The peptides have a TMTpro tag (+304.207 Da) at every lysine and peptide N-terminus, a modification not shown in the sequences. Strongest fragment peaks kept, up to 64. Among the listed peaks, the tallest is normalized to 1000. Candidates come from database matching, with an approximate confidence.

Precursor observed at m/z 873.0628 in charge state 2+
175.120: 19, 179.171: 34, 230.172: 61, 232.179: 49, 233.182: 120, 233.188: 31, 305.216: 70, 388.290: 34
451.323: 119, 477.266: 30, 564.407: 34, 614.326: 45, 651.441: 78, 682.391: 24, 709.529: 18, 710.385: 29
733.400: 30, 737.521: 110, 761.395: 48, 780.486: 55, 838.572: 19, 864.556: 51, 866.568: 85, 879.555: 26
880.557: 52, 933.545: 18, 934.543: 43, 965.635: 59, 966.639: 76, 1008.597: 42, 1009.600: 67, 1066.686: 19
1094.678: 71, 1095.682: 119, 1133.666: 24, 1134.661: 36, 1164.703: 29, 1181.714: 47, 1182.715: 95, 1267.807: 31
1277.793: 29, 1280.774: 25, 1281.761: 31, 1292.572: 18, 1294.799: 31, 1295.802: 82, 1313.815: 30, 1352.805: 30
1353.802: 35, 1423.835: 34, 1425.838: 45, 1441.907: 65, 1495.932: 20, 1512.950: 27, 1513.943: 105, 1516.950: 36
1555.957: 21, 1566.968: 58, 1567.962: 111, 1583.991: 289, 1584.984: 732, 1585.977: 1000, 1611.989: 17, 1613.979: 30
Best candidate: KEVESLK (confidence 0.99)
Modified residues: only the fixed ones
Formula: C60[13C]21H140N12[15N]6O22
Error: +11.1 ppm
Cleavages seen: 6 of 6
Observed mass: 1744.111 Da
Stretches of unproven order: none
Fragment matches: 305.216 (cleaved tag), 451.323 (y1), 564.407 (y2), 651.441 (y3), 709.529 (a1), 737.521 (b1), 780.486 (y4), 838.572 (a2), 866.568 (b2), 879.555 (y5), 965.635 (b3), 1008.597 (y6), 1066.686 (a4), 1094.678 (b4), 1181.714 (b5), 1294.799 (b6)

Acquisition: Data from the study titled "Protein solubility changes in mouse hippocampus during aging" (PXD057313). The sample originates from Mus musculus. Conditions of this sample: run type: fraction series; material: hippocampus; fraction: 1. The protease here was trypsin. Fragmentation by HCD; spectra measured on Orbitrap Exploris 480.